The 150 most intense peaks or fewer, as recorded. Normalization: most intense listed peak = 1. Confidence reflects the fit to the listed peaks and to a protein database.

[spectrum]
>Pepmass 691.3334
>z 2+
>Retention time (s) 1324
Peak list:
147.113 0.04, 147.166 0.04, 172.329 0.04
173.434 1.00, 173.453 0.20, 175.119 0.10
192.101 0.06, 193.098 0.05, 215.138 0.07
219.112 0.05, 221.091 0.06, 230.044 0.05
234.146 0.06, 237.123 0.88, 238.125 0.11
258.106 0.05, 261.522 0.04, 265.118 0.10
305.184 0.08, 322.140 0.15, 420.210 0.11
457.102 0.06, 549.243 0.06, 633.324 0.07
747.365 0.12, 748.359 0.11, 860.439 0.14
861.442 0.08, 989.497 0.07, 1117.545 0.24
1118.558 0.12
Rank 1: TYGAEINNVDASK
Reliability: high, 99%
Share of listed intensity explained: 56%; Cleavages seen: 10 of 12; From protein: Iron hydrogenase (hydA, Q180F8); Protein's organism: Clostridioides difficile; Neutral mass: 1380.652 Da; Order not fixed by the main ion series: T1-Y2, N8-V9
Fragment matches: y1 = 147.113, YG-CO internal = 193.098, YG internal = 221.091, y2 = 234.146, a2 = 237.123, a2 iso1 = 238.125, b2 = 265.118, y3 = 305.184, b3 = 322.140, y4 = 420.210, y6 = 633.324, y7 = 747.365, y8 = 860.439, y8 iso1 = 861.442, y9 = 989.497, y11 = 1117.545, y11 iso1 = 1118.558

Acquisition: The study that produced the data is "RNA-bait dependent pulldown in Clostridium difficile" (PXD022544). The specimen is from Clostridioides difficile 630. Sample details: strain: 630; material: cell lysate; extract: RNA-bait pull-down eluate (streptavidin beads). The protease used was trypsin. Instrument and fragmentation method: Orbitrap Fusion, HCD.